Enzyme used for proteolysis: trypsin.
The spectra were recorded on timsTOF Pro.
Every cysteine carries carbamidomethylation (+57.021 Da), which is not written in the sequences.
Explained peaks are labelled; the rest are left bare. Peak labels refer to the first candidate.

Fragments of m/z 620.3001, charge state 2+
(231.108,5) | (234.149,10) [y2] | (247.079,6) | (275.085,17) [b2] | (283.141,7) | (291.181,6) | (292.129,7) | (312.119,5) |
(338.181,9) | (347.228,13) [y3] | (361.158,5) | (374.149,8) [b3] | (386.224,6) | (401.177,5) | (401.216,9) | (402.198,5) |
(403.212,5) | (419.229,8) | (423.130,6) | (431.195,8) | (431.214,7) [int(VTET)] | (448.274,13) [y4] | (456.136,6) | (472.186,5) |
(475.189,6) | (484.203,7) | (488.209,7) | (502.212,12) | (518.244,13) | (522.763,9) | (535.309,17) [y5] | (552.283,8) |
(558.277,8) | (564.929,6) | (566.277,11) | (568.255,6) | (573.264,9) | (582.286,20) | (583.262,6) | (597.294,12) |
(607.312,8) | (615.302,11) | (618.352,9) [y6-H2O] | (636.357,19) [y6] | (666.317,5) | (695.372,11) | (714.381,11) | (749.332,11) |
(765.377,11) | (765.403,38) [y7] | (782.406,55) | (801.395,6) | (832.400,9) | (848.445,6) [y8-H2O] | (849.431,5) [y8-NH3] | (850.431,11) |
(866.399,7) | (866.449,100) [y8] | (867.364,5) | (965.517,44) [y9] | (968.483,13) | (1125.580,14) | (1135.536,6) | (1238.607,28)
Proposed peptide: NCVTETSTLSK [0.99]
PTMs: only the fixed ones
Formula: C49H86N14O21S
Monoisotopic mass: 1238.5813 Da
Mass error: +3.5 ppm
Intensity explained: 39%
Bond coverage: 8 of 10
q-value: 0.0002
From protein: Vacuolar protein sorting-associated protein 26, putative (PBANKA_1463200, A0A509AT20)
Position in protein: 219-229
Taxon: Plasmodium berghei
Order taken from the database: N1-C2, S10-K11